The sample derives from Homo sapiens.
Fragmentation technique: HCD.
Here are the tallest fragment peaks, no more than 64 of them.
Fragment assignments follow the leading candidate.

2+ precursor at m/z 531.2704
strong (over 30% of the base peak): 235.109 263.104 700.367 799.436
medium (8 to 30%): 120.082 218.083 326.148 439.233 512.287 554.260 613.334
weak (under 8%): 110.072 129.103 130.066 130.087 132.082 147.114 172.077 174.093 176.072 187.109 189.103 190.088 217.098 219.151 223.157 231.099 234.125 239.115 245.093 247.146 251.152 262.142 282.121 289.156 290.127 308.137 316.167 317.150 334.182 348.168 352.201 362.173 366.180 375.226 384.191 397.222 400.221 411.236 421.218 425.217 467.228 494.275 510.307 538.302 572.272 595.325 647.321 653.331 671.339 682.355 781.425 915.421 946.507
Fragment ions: 147.114 y(1) | 262.142 y(2) | 375.226 y(3) | 512.287 y(4) | 613.334 y(5) | 700.367 y(6) | 799.436 y(7) | 400.221 y(7)^2+ | 946.507 y(8) | 263.104 b(2) | 362.173 b(3) | 915.421 b(8) | 129.103 y(1)-H2O | 130.087 y(1)-NH3 | 494.275 y(4)-H2O | 595.325 y(5)-H2O | 682.355 y(6)-H2O | 781.425 y(7)-H2O | 245.093 b(2)-H2O | 235.109 a(2) | 334.182 a(3) | 187.109 int. VS | 219.151 int. FV-CO | 223.157 int. HL-CO | 239.115 int. TH | 247.146 int. FV | 251.152 int. HL | 308.137 int. STH-H2O | 326.148 int. STH | 352.201 int. THL | 366.180 int. HLD | 425.217 int. VSTH | 439.233 int. STHL | 467.228 int. THLD | 110.072 H immonium | 120.082 F immonium
Peptide call: N(+0.98)FVSTHLDK, secure, 99%
Monoisotopic mass: 1060.5189 Da